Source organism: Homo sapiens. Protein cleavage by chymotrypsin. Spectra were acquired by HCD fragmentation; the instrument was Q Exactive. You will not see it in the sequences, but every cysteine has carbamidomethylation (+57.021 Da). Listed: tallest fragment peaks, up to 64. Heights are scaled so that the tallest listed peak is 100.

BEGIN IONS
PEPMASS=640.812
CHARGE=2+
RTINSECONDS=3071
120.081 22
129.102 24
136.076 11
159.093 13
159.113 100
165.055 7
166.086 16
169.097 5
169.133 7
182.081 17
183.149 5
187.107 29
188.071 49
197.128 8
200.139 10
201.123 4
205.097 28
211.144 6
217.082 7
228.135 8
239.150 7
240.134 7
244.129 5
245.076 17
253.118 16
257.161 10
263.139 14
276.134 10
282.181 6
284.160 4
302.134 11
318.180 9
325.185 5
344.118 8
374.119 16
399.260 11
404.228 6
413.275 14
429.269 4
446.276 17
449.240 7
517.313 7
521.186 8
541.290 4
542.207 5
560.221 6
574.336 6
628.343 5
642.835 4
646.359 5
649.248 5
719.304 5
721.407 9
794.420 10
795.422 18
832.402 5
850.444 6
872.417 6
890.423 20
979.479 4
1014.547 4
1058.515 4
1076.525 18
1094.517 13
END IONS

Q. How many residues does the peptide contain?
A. The peptide has 10 residues.

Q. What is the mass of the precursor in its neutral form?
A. Multiplying (m/z − 1.00728) by 2 gives a neutral mass of 1279.609 Da.

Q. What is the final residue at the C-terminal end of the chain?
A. The residue is tryptophan (W).

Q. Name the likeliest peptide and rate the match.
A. SVDEEFQKLW
ID confidence: 0.99

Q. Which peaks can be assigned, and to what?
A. {"imm(F)": 120.081, "imm(W)": 159.093, "a2": 159.113, "b2-H2O": 169.097, "b2": 187.107, "y1": 205.097, "int. DE-CO": 217.082, "int. DE": 245.076, "int. QK": 257.161, "int. FQ": 276.134, "b3": 302.134, "y2": 318.180, "int. DEE": 374.119, "int. FQK": 404.228, "y3": 446.276, "int. FQKL": 517.313, "int. DEEF": 521.186, "b5-H2O": 542.207, "b5": 560.221, "y4": 574.336, "y5": 721.407, "y6": 850.444, "y7": 979.479, "b9-H2O": 1058.515, "b9": 1076.525, "y8": 1094.517}

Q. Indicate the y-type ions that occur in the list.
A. y1, y2, y3, y4, y5, y6, y7 and y8.